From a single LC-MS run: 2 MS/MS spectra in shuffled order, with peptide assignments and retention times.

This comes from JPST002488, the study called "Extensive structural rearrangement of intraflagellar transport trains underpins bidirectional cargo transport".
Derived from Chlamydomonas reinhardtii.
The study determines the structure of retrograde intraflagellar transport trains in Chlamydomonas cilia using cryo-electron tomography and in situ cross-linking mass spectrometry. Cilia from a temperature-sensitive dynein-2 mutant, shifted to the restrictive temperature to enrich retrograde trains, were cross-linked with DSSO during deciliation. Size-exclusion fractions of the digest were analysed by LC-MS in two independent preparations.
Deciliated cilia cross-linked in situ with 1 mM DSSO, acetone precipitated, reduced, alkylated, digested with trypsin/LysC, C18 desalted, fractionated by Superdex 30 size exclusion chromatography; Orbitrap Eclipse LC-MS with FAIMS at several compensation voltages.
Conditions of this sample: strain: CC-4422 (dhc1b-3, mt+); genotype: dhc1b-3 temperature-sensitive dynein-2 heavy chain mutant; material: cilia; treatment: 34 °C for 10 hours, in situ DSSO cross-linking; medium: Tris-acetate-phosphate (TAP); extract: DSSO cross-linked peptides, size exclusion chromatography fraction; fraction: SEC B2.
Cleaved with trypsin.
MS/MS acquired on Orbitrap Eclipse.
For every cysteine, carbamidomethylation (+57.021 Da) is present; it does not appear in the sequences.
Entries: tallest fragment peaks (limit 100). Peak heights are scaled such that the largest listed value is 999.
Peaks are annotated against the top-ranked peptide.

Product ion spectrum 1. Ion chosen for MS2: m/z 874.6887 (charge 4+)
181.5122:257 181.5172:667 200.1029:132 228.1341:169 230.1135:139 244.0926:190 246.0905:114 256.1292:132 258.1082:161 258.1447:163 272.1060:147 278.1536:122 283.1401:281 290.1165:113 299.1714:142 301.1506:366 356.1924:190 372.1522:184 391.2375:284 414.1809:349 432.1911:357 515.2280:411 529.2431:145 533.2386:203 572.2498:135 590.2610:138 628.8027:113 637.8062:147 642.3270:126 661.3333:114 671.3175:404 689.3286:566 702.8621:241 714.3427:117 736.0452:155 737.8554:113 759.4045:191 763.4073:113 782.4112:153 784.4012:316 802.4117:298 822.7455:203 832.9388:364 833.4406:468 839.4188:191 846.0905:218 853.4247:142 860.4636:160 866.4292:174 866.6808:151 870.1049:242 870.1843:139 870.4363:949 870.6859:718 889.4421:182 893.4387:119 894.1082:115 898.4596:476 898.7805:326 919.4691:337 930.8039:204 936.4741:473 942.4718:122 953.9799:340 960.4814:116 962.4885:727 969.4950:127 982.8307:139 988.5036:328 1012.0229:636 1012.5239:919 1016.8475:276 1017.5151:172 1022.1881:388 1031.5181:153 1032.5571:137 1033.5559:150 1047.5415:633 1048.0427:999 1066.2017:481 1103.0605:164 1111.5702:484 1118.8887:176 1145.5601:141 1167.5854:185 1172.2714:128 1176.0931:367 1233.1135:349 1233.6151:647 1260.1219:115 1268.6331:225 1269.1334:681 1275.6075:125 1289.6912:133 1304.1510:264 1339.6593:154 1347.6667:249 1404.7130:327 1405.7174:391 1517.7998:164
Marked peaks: {"y17^2+ M+1": 1048.0427, "prec-NH3^4+": 870.4363, "y16^2+ M+1": 1012.5239, "y15^2+": 962.4885, "prec-NH3^4+ M+1": 870.6859, "y20^2+ M+1": 1233.6151, "y16^2+": 1012.0229, "y17^2+": 1047.5415, "b8": 689.3286, "y18^2+": 1111.5702, "y14^2+": 898.4596, "y24^3+": 936.4741, "y13^2+ M+1": 833.4406, "b6-H2O": 515.2280, "b8-H2O": 671.3175, "y11 M+1": 1405.7174, "y27^3+": 1022.1881, "y19^2+": 1176.0931, "b4": 301.1506, "y13^2+": 832.9388, "b5": 432.1911, "b5-H2O": 414.1809, "y20^2+": 1233.1135, "y15-NH3^2+": 953.9799, "y7": 919.4691, "y26^3+": 988.5036, "y11": 1404.7130, "y23^3+": 898.7805, "y19^3+": 784.4012, "b9": 802.4117, "y3": 391.2375, "b4-H2O": 283.1401, "y22^2+": 1304.1510, "y23^2+": 1347.6667, "y11^2+": 702.8621, "y21^2+": 1268.6331, "y21^3+": 846.0905, "b6": 533.2386, "y12^2+": 759.4045, "int. NE": 244.0926, "y19-NH3^2+": 1167.5854, "int. NEQ": 372.1522, "b10": 889.4421, "int. VQ": 228.1341, "y18-NH3^2+": 1103.0605, "y12": 1517.7998, "int. EK": 258.1447, "int. EQ": 258.1082, "y6": 782.4112, "b12": 1031.5181, "y8 M+1": 1033.5559, "int. GTM-H2O": 272.1060, "int. HYLD": 529.2431, "int. QAV": 299.1714, "b13": 1145.5601, "int. AGT": 230.1135, "prec-H2O^4+": 870.1843, "b7": 590.2610, "y8": 1032.5571, "b7-H2O": 572.2498, "y10": 1289.6912, "b3": 200.1029, "y25^3+": 969.4950, "y2": 278.1536, "b11-H2O": 942.4718, "b11": 960.4814, "y21-NH3^2+": 1260.1219, "a8": 661.3333, "int. GTM": 290.1165}
Rank 1: AAGTMTGVLSAANEQAVQMFIDEKIHYLDIMK (firm)
Recorded at 67.1 min

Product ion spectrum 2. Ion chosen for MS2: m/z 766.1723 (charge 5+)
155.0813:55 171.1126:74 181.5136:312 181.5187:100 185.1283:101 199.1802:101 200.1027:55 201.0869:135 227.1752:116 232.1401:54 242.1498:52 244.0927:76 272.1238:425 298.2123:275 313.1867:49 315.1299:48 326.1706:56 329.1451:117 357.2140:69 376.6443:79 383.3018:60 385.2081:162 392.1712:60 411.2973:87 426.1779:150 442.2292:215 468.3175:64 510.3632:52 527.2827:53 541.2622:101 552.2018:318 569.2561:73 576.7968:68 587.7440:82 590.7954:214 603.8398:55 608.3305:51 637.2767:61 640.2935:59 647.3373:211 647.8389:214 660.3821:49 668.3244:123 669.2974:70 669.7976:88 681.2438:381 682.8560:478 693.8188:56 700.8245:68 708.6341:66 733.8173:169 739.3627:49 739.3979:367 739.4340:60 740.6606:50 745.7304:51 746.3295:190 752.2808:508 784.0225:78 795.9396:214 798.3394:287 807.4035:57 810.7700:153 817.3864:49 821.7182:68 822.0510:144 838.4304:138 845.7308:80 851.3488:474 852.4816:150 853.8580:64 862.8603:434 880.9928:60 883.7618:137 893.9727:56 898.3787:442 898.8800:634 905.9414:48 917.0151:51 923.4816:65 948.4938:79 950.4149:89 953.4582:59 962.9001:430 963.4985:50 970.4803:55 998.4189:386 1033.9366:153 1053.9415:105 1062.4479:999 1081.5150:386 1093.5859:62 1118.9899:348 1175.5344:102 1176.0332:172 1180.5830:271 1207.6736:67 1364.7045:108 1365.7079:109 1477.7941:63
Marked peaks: {"y19^2+": 1062.4479, "y15^2+ M+1": 898.8800, "y6": 752.2808, "y7": 851.3488, "y15^2+": 898.3787, "y14^2+": 862.8603, "y16^2+": 962.9001, "b3": 272.1238, "b11": 1081.5150, "y17^2+": 998.4189, "y5": 681.2438, "y20^2+": 1118.9899, "y4": 552.2018, "y13^2+": 798.3394, "int. LAL": 298.2123, "b12": 1180.5830, "b5": 442.2292, "y20^3+": 746.3295, "y21^2+ M+1": 1176.0332, "y12^2+": 733.8173, "b4": 385.2081, "y18^2+": 1033.9366, "y7^2+": 426.1779, "y22^3+ M+1": 822.0510, "b9": 838.4304, "int. AE": 201.0869, "b7": 668.3244, "int. GAAE": 329.1451, "int. LL": 227.1752, "b14 M+1": 1365.7079, "b14": 1364.7045, "y19-NH3^2+": 1053.9415, "y21^2+": 1175.5344, "int. LA": 185.1283, "int. LL-CO": 199.1802, "y8": 950.4149, "y11^2+ M+1": 669.7976, "int. LALL": 411.2973, "y6^2+": 376.6443, "y21^3+": 784.0225, "int. DQ": 244.0927, "int. LG": 171.1126, "y11^2+": 669.2974, "a4": 357.2140, "y22^3+": 821.7182, "y19^3+": 708.6341, "y14-H2O^2+": 853.8580, "b15": 1477.7941, "y3": 392.1712, "b10": 953.4582, "int. PEVADQ": 640.2935, "int. PEV": 326.1706, "int. GAA": 200.1027, "int. GP": 155.0813, "y2": 232.1401, "int. LGA": 242.1498, "int. LGAA": 313.1867, "int. ADQ": 315.1299}
Rank 1: AAELGPEVADQVLALLLGAAEAEEECRAVVAECCGR (firm)
Recorded at 95.5 min